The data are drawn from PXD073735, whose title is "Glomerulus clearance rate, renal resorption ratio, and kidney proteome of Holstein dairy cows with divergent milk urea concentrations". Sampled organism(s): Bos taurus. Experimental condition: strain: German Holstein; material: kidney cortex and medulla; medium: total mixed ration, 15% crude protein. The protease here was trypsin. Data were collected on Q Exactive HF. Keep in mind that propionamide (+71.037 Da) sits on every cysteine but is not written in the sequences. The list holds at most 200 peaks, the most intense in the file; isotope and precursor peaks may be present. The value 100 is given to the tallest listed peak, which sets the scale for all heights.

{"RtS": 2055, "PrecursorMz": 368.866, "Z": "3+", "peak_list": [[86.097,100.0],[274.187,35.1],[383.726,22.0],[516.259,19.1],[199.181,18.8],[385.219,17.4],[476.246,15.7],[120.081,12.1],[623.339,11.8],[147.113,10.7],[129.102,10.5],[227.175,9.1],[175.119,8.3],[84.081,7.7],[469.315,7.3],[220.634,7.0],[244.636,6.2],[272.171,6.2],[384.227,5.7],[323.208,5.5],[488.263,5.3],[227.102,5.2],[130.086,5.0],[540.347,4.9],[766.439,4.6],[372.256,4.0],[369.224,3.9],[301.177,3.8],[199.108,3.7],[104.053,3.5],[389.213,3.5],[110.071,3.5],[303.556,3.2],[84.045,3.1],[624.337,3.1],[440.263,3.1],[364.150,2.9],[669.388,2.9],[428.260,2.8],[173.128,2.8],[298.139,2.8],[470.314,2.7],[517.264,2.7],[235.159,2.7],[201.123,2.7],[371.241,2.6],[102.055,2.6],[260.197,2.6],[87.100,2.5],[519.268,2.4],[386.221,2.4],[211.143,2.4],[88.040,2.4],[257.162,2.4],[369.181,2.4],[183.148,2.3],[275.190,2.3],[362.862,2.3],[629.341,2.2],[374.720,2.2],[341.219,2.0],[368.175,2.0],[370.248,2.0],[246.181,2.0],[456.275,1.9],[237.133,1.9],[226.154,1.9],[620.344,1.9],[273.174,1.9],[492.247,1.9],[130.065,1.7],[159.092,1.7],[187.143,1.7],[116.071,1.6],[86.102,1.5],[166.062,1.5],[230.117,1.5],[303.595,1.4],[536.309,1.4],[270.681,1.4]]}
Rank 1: LRDMLSDVR (prob. 0.99)
Modified residues: none
Chemical formula: C45H81N15O15S
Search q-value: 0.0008
Species: Bos taurus
Precursor neutral mass: 1103.576 Da
Order not shown by the fragments: L1-D3
Ions assigned:
86.097 → immonium L/I
87.100 → immonium L/I 13C
88.040 → immonium D
104.053 → immonium M
173.128 → internal LS-CO
175.119 → y1
201.123 → internal LS
257.162 → y2-NH3
274.187 → y2
275.190 → y2 13C
362.862 → precursor-H2O+++
385.219 → b3
386.221 → b3 13C
389.213 → y3
476.246 → y4
488.263 → a4
516.259 → b4
517.264 → b4 13C
629.341 → b5